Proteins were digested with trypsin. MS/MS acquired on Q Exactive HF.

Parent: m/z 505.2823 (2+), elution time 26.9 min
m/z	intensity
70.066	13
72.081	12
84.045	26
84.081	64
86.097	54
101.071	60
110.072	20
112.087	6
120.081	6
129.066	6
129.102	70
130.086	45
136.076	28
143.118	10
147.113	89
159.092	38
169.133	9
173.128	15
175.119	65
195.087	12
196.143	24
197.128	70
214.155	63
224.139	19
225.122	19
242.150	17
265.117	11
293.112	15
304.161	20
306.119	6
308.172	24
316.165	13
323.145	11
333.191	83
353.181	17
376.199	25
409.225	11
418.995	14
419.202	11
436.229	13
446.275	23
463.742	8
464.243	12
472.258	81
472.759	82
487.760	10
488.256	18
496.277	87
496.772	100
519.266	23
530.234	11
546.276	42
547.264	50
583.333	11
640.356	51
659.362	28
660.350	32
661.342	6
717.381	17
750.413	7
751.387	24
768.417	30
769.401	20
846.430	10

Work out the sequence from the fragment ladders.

The precursor, m/z 505.2823 with charge state 2+, has neutral mass 1008.550 Da.

y ions, from the C-terminus, starting at water plus a proton (19.018):
y1 147.113: +128.095 = K
y2 333.191: +186.078 = W
y3 446.275: +113.084 = L/I
y4 583.333: +137.058 = H
y5 640.356: +57.023 = G
y6 768.417: +128.061 = Q
Interval from the last y ion to the full peptide (MH+): 241.14 = a gap that may be L/I + Q (this step gives no order)

So far the sequence reads <gap 241.14>QGHLWK, with masses in place of the unread parts. Leu and Ile weigh the same, so both are written L.

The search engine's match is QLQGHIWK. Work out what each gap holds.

The gap of 241.14 is QL, calculated 241.143.
Total: 1008.550 Da calculated, 1008.550 Da from the precursor.

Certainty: high
Peak identities:
147.113,y1
333.191,y2
446.275,y3
583.333,y4
640.356,y5
768.417,y6
242.150,b2
129.102,y1-H2O
130.086,y1-NH3
316.165,y2-NH3
751.387,y6-NH3
376.199,y6-NH3++
224.139,b2-H2O
225.122,b2-NH3
353.181,b3-NH3
546.276,b5-H2O
547.264,b5-NH3
659.362,b6-H2O
660.350,b6-NH3
846.430,b7-NH3
101.071,a1
214.155,a2
496.277,prec-H2O++
496.772,prec-NH3++
195.087,internal GH
308.172,internal GHI
323.145,internal QGH
436.229,internal LQGH
84.045,immonium Q-NH3
84.081,immonium K-NH3
86.097,immonium L/I
110.072,immonium H
159.092,immonium W